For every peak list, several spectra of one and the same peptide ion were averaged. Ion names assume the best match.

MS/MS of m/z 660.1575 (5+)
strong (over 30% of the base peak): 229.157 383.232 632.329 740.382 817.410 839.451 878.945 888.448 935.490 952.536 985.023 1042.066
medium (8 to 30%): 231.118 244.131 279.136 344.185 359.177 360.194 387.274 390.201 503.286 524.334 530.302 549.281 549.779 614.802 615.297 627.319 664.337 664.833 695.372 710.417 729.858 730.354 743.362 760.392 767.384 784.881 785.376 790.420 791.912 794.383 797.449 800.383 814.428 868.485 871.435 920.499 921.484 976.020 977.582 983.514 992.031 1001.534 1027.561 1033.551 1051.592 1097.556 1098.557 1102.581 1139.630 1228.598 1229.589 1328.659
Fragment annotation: 390.201 -> y3 +NEK, 503.286 -> y4 +L, 632.329 -> y5 +E, 760.392 -> y6 +Q, 817.410 -> y7 +G, 888.448 -> y8 +A, 1001.534 -> y9 +I, 1102.581 -> y10 +T, 920.499 -> b17^2+, 985.023 -> b18^2+ +E, 615.297 -> y5-NH3, 743.362 -> y6-NH3, 800.383 -> y7-NH3, 983.514 -> y9-H2O, 797.449 -> b8-NH3, 976.020 -> b18-H2O^2+, 1139.630 -> b21-H2O^2+
Top candidate: VLSSIADKLQVGERDLDEIITIAGQELNEK
How sure: very likely
Could also be: none found
Formula: C142H242N38O51; Cleavages seen: 10 of 29; Residues the ladder does not order: V1-D17, N28-K30

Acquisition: Sample organism: Escherichia coli. Ions fragmented via HCD.